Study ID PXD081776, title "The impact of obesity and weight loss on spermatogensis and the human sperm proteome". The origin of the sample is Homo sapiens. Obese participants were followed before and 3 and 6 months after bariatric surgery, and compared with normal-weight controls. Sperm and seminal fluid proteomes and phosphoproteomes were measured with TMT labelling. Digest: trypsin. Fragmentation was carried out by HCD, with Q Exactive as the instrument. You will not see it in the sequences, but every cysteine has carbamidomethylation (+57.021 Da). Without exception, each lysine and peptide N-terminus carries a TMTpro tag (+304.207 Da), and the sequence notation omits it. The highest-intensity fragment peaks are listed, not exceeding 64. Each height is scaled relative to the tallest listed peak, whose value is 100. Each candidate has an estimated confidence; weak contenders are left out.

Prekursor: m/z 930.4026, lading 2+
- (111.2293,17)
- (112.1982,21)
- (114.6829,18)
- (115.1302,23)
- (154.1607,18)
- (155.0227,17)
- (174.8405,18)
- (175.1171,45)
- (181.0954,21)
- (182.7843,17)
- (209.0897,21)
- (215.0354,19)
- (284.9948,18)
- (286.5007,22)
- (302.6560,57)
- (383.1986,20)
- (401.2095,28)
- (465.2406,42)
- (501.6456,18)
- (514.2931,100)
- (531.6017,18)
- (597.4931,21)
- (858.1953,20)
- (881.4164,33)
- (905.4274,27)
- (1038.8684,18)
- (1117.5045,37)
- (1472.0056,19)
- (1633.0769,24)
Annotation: 175.1171 [y1], 401.2095 [y3], 514.2931 [y4], 905.4274 [y7], 1117.5045 [y9], 465.2406 [b1], 383.1986 [y3-H2O], 881.4164 [p-H3PO4++]
What it could be:
1) CPT[Phospho]PDFEDLPER | 0.99
Bonds covered: 6 of 11
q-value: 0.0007
Protein: Protein FAM161A (FAM161A, Q3B820)
Residues: 426-437